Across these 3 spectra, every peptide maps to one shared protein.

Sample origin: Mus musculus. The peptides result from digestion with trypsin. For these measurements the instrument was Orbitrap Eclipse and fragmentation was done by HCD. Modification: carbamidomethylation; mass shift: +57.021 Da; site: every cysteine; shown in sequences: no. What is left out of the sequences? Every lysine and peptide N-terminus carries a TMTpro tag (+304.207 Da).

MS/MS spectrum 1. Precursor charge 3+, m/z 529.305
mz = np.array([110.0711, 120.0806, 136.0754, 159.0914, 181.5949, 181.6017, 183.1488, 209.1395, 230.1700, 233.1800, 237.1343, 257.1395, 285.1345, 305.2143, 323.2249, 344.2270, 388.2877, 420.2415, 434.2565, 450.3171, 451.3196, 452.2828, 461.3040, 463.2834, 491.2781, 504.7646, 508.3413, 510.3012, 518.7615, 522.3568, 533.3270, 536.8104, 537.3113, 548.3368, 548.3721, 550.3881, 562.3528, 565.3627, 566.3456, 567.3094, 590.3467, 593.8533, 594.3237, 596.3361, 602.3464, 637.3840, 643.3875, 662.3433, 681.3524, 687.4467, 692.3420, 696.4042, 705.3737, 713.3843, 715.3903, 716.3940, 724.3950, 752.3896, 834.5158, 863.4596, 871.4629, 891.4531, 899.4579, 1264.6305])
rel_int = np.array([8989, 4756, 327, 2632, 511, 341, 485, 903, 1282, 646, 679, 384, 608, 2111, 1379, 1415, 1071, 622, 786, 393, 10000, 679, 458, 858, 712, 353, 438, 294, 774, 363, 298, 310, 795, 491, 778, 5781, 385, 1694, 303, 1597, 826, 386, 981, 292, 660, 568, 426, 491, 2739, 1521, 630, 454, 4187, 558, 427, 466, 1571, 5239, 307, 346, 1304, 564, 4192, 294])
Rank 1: FDGGAFHVK
Posterior probability: 99%
Next best: nothing close
Annotation:
imm H	110.0711
imm F	120.0806
internal HV-CO	209.1395
internal HV	237.1343
internal FH-CO	257.1395
internal FH	285.1345
intact tag	305.2143
y3^2+	344.2270
y1	451.3196
b1	452.2828
y7^2+	510.3012
b7^2+	518.7615
y2	550.3881
b2	567.3094
a3	596.3361
b4	681.3524
y3	687.4467
a5	724.3950
b5	752.3896
y4	834.5158
a6	871.4629
b6	899.4579

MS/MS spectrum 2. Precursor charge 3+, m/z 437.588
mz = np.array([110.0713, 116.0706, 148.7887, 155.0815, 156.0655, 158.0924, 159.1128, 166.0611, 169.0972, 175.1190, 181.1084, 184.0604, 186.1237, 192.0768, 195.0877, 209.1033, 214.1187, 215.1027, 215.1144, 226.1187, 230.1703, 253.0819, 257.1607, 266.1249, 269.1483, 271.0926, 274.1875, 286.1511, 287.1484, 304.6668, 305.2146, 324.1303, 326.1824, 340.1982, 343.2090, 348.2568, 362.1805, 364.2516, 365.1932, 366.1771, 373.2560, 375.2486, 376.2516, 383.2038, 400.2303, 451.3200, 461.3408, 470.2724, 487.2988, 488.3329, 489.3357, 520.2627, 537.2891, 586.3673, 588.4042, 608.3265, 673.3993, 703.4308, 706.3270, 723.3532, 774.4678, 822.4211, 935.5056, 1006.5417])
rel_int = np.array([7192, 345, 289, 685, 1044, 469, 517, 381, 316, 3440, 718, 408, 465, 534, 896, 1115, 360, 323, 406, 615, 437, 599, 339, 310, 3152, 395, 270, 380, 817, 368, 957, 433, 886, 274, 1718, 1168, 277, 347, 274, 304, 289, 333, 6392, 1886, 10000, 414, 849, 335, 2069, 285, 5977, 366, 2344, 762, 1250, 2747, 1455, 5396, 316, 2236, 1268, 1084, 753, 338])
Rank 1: ALVDAHGPAR
Posterior probability: 99%
Next best: nothing close
Annotation:
imm H	110.0713
internal GP	155.0815
y1-NH3	158.0924
internal PA	169.0972
y1	175.1190
internal AH-CO	181.1084
internal HG	195.0877
internal AH	209.1033
internal VD	215.1027
internal GPA	226.1187
internal AHG	266.1249
y5^2+	269.1483
y6^2+	304.6668
intact tag	305.2146
internal DAH	324.1303
y3-NH3	326.1824
y3	343.2090
a1	348.2568
y7^2+	362.1805
b1	376.2516
y4-NH3	383.2038
y4	400.2303
a2	461.3408
b2	489.3357
y5-NH3	520.2627
y5	537.2891
b3	588.4042
y6	608.3265
b4	703.4308
y7-NH3	706.3270
y7	723.3532
b5	774.4678
y8	822.4211
y9	935.5056

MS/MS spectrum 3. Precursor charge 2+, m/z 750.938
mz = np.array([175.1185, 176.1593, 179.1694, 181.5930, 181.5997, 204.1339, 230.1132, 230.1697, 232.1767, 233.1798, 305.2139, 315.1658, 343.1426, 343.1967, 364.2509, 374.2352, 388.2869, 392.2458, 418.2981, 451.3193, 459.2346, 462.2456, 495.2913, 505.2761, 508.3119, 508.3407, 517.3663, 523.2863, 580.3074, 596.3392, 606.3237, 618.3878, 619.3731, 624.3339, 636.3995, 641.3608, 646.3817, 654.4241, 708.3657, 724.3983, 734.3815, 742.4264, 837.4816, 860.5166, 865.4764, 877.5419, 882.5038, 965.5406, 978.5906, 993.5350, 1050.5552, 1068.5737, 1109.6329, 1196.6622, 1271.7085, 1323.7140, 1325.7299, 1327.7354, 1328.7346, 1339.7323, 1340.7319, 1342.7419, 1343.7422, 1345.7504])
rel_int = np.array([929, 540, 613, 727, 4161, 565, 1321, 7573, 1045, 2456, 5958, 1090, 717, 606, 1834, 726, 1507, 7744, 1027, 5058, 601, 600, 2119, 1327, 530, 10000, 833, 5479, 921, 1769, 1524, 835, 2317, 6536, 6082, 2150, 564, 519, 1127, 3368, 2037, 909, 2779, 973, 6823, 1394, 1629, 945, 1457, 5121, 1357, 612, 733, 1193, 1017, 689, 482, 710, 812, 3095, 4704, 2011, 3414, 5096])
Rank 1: SMTQLQGK
Posterior probability: 99%
Next best: nothing close
Annotation:
internal TQ	230.1132
intact tag	305.2139
internal TQL	343.1967
a1	364.2509
b1	392.2458
y1	451.3193
a2	495.2913
b2-H2O	505.2761
y2	508.3407
b2	523.2863
a3	596.3392
b3-H2O	606.3237
y3-H2O	618.3878
y3-NH3	619.3731
b3	624.3339
y3	636.3995
b4-H2O	734.3815
prec-NH3^2+	742.4264
a5	837.4816
y5-NH3	860.5166
b5	865.4764
y5	877.5419
a6	965.5406
y6	978.5906
b6	993.5350
b7	1050.5552
y7	1109.6329

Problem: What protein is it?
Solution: Hydroxyproline dehydrogenase (Prodh2, Q8VCZ9).

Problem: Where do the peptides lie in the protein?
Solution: FDGGAFHVK (24-32), ALVDAHGPAR (144-153), SMTQLQGK (313-320).

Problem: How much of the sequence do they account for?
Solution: The sequence coverage is 27 of 456 residues, equal to 6%.